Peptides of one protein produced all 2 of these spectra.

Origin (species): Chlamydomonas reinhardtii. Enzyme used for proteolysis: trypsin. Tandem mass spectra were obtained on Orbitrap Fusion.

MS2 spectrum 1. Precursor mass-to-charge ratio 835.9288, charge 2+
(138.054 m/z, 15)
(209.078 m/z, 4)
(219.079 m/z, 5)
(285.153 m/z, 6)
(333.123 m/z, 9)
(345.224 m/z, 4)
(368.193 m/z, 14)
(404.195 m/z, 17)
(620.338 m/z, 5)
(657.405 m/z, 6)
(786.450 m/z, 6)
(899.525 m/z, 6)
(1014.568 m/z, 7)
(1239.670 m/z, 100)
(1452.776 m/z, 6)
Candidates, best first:
- AM[Oxidation]GGVPQDIEGGVVLGR (99%)
Explained peaks: 1239.670 = y12; 368.193 = b5-CH4SO; 333.123 = b4; 1014.568 = y10; 786.450 = y8; 657.405 = y7; 899.525 = y9; 1452.776 = y15; 219.079 = b2; 620.338 = y12²⁺; 345.224 = y3

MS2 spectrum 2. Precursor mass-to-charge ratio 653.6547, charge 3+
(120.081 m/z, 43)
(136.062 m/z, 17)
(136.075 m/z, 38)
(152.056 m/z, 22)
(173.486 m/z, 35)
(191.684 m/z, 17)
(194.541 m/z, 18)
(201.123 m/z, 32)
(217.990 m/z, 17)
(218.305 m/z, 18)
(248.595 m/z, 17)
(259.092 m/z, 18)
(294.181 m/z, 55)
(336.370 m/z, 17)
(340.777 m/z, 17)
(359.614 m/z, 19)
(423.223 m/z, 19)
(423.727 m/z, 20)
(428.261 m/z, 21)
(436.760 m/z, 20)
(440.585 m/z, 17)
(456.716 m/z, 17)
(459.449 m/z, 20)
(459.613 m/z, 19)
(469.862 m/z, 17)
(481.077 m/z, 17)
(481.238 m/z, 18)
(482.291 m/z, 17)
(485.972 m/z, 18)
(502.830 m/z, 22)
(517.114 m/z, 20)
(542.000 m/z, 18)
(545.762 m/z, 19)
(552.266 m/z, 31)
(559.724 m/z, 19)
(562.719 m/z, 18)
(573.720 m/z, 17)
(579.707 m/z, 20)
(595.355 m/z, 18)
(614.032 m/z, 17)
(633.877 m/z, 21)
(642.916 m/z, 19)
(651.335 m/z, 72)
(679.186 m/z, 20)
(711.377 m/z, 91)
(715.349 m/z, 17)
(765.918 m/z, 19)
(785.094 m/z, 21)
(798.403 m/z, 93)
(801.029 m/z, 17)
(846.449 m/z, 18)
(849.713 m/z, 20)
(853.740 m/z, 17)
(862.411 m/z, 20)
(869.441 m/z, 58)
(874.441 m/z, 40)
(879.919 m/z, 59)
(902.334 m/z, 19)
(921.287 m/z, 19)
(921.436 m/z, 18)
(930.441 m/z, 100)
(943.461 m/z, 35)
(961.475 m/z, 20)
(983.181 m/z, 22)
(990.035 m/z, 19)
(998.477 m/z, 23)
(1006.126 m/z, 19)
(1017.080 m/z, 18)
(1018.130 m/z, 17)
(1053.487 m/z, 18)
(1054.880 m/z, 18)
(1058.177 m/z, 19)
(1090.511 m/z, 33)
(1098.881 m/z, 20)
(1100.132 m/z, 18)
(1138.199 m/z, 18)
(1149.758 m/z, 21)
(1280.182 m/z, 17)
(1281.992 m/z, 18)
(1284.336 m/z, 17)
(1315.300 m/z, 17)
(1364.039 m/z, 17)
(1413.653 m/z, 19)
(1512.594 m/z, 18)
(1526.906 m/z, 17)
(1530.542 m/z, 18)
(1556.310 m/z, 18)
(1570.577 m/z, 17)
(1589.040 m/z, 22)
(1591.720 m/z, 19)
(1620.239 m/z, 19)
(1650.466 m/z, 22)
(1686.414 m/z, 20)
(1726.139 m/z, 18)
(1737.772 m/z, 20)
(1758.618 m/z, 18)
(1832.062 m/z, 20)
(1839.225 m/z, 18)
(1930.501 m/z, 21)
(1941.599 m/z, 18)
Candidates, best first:
- VTARPGEYSEAFVEEFK (99%)
Explained peaks: 930.441 = y16²⁺; 798.403 = y6; 711.377 = b7; 651.335 = y5; 879.919 = y15²⁺; 869.441 = y7; 294.181 = y2; 120.081 = imm. F; 874.441 = b8; 136.075 = imm. Y; 943.461 = b9-H2O; 1090.511 = b10; 201.123 = b2; 552.266 = y4; 998.477 = y8; 428.261 = b4; 961.475 = b9; 423.223 = y3; 545.762 = b10²⁺; 481.238 = b9²⁺; 921.436 = y16-H2O²⁺; 846.449 = a8

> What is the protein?
CBM20 domain-containing protein (CHLRE_17g719900v5, A0A2K3CQ83).

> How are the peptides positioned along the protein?
VTARPGEYSEAFVEEFK (428-444), AMGGVPQDIEGGVVLGR (1214-1230).

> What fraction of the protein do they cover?
The covered part amounts to 34 of 1244 residues (3%).